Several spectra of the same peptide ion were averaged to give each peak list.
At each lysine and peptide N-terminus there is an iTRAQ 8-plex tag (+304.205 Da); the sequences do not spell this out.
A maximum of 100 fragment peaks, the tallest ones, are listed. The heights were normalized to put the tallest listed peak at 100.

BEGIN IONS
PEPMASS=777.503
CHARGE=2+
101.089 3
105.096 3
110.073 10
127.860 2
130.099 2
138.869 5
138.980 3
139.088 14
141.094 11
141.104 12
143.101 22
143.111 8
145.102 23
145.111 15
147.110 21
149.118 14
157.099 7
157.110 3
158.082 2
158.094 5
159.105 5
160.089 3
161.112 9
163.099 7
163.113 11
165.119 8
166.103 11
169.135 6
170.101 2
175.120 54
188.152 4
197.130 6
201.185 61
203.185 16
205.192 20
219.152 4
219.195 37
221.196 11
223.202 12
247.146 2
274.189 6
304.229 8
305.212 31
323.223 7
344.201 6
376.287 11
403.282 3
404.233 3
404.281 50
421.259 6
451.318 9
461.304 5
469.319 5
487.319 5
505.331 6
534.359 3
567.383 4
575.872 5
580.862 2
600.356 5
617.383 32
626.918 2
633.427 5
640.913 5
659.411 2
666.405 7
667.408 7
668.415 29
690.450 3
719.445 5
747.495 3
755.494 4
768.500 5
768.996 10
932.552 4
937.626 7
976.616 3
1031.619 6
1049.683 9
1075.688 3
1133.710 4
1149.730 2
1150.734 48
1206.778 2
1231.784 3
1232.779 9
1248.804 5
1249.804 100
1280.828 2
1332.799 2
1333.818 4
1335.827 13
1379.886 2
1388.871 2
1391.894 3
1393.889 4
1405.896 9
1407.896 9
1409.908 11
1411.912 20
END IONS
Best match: VTKPVFVR
Confidence: 99%
Intensity explained: 31%; From protein: Aminomethyltransferase (gcvT, P27248); Organism: Escherichia coli; Residues the ladder does not order: P4-V5
Ions assigned:
175.120 → y_1
404.281 → b_1
1150.734 → y_7
617.383 → y_5
305.212 → whole tag
376.287 → a_1
768.996 → prec-NH3(2+)
1049.683 → y_6
937.626 → b_3
421.259 → y_3
505.331 → b_2
344.201 → internal PVF
274.189 → y_2
600.356 → y_5-NH3
575.872 → y_7(2+)
158.094 → y_1-NH3
768.500 → prec-H2O(2+)
487.319 → b_2-H2O
640.913 → b_6(2+)
567.383 → b_5(2+)
1133.710 → y_7-NH3
404.233 → y_3-NH3
157.110 → y_1-H2O
690.450 → b_7(2+)
1379.886 → b_7
1280.828 → b_6

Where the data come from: Organism of origin: Escherichia coli. MS2 fragmentation method: HCD.